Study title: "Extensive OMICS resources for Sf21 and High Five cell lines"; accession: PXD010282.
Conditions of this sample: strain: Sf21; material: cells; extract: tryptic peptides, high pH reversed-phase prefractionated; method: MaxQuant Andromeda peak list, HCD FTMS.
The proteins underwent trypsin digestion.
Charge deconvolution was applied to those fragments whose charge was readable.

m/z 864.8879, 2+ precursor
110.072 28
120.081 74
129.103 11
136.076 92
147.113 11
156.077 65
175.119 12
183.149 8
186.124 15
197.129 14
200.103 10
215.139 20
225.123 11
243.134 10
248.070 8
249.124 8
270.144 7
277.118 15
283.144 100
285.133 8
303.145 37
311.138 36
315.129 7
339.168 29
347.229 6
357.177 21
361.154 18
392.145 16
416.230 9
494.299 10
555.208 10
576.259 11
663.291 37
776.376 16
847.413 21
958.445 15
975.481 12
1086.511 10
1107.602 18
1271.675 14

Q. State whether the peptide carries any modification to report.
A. Yes, the peptide bears carbamidomethylation on C11.

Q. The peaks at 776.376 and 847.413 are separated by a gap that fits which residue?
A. Measured gap 71.037 versus residue mass 71.037: a match to alanine (A).

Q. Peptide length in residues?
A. 14 amino acid residues.

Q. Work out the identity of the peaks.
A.
156.08  y1
303.15  y2
416.23  y3
576.26  y4
663.29  y5
776.38  y6
847.41  y7
975.48  y8
311.14  b2
555.21  b4
285.13  y2-18
958.45  y8-17
1086.51  y9-17
283.14  a2
200.10  internal-AQ
248.07  internal-SC[Carbamidomethyl]
249.12  internal-FE-28
277.12  internal-FE
315.13  internal-DAQ
361.15  internal-ISC[Carbamidomethyl]
392.15  internal-FED
110.07  Imm-H
120.08  Imm-F
136.08  Imm-Y

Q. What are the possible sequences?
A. {"YFEDAQQAISC[Carbamidomethyl]LFH": 0.99}